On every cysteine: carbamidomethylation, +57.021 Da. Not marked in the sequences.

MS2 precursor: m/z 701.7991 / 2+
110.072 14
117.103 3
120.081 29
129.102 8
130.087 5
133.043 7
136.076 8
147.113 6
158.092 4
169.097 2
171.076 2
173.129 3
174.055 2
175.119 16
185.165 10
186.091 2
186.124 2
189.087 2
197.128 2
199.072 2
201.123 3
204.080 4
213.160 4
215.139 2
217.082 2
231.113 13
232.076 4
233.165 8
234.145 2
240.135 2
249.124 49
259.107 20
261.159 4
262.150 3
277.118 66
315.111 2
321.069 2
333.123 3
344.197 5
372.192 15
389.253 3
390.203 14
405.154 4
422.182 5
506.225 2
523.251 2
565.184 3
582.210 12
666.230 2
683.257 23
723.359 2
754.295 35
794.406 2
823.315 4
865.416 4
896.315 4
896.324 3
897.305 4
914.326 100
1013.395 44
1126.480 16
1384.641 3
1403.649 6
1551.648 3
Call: EFLVCATCCSR
Probability correct: 0.99
Modified residues: only the fixed ones
Calculated mass: 1401.5839 Da
Error: -0.2 ppm
Bonds covered: 9 of 10
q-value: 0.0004
Observed mass: 1401.584 Da
Stretches of unproven order: E1-F2
Labelled peaks: 175.119: y1, 262.150: y2, 422.182: y3, 582.210: y4, 683.257: y5, 754.295: y6, 914.326: y7, 1013.395: y8, 1126.480: y9, 277.118: b2, 390.203: b3, 158.092: y1-NH3, 405.154: y3-NH3, 565.184: y4-NH3, 666.230: y5-NH3, 896.315: y7-H2O, 897.305: y7-NH3, 259.107: b2-H2O, 372.192: b3-H2O, 249.124: a2, 185.165: int(LV-CO), 204.080: int(CA-CO), 213.160: int(LV), 232.076: int(CA), 233.165: int(FL-CO), 261.159: int(FL), 315.111: int(CAT-H2O), 321.069: int(CC), 333.123: int(CAT), 120.081: F immonium, 133.043: C(cam) immonium

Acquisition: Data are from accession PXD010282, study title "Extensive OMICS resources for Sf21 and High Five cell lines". Species in the dataset: Spodoptera frugiperda and Trichoplusia ni. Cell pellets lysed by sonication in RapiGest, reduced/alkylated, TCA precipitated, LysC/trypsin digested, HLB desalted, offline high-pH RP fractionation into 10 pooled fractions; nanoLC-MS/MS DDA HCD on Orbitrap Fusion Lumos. Experimental condition: strain: Sf21; material: cells; extract: tryptic peptides, high pH reversed-phase prefractionated; method: MaxQuant Andromeda peak list, HCD FTMS. Digest: trypsin. Fragments with a clear isotope pattern were recalculated as singly charged ions.